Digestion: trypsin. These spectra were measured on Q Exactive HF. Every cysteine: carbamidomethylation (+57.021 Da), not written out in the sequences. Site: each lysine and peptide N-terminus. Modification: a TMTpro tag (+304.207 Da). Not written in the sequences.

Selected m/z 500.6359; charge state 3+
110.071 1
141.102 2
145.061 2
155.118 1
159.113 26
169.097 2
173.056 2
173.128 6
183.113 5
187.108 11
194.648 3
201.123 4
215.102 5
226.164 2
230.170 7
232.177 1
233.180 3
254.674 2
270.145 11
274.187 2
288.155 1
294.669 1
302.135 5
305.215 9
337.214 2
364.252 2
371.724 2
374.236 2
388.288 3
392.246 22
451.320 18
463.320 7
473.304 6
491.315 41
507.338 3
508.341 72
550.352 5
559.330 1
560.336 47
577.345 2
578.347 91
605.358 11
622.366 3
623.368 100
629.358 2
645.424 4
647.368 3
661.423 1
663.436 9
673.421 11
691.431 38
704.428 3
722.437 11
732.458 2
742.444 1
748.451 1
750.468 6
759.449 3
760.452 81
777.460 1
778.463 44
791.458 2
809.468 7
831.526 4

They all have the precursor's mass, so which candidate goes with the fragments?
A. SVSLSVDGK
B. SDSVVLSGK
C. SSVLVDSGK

A. How many b and y ions does each candidate match? 12 for A, 5 for B and 8 for C.

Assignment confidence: high
Fragment matches:
623.368 y3
578.347 b3
760.452 b5-H2O
508.341 y2
560.336 b3-H2O
778.463 b5
491.315 b2
691.431 b4
159.113 internal VS-CO
392.246 b1
451.320 y1
673.421 b4-H2O
605.358 y3-H2O
270.145 internal SLS-H2O
187.108 internal VS
722.437 y4
663.436 a4
305.215 intact tag
809.468 y5
463.320 a2
750.468 a5
473.304 b2-H2O
173.128 internal SL-CO
183.113 internal SL-H2O
550.352 a3
215.102 internal VD
302.135 internal SVD
201.123 internal SL
704.428 y4-H2O
791.458 y5-H2O
145.061 internal DG-CO
169.097 internal VS-H2O
173.056 internal DG
254.674 y2^2
226.164 y1^2
364.252 a1
288.155 internal SLS